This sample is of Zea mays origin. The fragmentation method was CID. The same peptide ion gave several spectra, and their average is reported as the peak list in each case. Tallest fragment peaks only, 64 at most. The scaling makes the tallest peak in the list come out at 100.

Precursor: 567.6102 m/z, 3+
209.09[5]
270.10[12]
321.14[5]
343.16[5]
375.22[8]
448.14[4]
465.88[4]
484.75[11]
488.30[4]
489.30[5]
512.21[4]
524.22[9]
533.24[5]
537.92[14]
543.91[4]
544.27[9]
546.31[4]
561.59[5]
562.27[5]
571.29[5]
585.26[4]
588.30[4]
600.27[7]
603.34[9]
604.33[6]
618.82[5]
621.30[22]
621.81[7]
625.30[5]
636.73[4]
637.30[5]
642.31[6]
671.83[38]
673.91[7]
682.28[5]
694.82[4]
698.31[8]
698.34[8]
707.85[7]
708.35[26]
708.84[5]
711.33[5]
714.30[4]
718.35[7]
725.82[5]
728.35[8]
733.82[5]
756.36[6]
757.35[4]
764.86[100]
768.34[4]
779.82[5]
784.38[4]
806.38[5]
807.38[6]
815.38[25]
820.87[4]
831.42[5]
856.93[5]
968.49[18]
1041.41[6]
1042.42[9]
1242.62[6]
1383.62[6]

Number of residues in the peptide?
Residue count: 15.

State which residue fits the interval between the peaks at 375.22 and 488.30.
The gap is 113.08, which matches leucine or isoleucine (L/I), residue mass 113.08.

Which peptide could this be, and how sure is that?
ATDATC[Carbamidomethyl]LHLDDILDK
Probability: 99%

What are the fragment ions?
764.86: y13 2+, 671.83: y11 2+, 815.38: y14 2+, 621.30: y10 2+, 968.49: y8, 270.10: b3-H2O, 484.75: y8 2+, 375.22: y3, 698.34: y12-H2O 2+, 718.35: y6, 561.59: p-H2O 3+, 711.33: b13-H2O 2+, 806.38: y14-H2O 2+, 831.42: y7, 448.14: int(DATC[Carbamidomethyl]), 488.30: y4

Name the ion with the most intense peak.
m/z 764.86 is due to y13 2+, that is, the last 13 residues (DATCLHLDDILDK), charge 2+.

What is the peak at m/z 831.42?
The peak at m/z 831.42 is assigned to y7, which represents the last 7 residues (LDDILDK), charge 1+.

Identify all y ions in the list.
y3, y4, y6, y7, y8, y10, y11, y13 and y14.